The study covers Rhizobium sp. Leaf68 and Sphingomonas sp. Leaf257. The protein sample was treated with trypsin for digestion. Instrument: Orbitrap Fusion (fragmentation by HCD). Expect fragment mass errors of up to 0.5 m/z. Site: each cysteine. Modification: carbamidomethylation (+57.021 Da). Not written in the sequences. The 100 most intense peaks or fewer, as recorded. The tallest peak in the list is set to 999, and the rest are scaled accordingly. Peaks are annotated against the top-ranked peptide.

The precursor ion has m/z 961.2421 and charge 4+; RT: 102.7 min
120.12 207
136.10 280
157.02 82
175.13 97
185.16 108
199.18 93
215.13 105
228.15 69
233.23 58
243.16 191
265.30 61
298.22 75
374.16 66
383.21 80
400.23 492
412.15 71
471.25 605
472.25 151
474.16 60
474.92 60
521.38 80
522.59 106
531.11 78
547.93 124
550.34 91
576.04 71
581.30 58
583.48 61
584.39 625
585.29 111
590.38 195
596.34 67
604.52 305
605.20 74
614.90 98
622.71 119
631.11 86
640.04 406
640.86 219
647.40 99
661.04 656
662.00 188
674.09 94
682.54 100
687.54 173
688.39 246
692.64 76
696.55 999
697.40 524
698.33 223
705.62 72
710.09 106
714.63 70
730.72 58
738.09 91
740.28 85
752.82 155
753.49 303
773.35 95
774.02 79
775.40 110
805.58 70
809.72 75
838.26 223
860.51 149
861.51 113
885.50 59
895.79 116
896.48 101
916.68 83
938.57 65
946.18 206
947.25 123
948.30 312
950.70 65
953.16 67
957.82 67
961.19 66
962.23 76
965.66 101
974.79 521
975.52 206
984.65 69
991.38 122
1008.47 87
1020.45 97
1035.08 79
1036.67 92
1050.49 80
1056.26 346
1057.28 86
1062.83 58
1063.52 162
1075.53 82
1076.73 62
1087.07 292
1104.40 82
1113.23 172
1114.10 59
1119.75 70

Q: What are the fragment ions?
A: y1 +R at 175.13; y3 +PQ at 400.23; y4 +A at 471.25; y5 +I at 584.39; y6 +I at 697.40; y7 +Y at 860.51; y13^2 at 738.09; y17^2 at 946.18; y18^2 +G at 974.79; y19^2 +Y at 1056.26; y20^2 +N at 1113.23; b2 +IE at 243.16; b10^2 at 604.52; b11^2 +I at 661.04; b12^2 +A at 696.55; b13^2 +L at 752.82; b16^2 +INY at 948.30; y3-NH3 at 383.21; a2 at 215.13; y9 or b19-H2O^2 at 1075.53; imm F at 120.12; imm Y at 136.10; y4 13C at 472.25; y5 13C at 585.29; y6 13C at 698.33

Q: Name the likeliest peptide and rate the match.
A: IEYDPNRTAFIALINYGTDEAGKVDQSYIIAPQR
Assignment confidence: 99%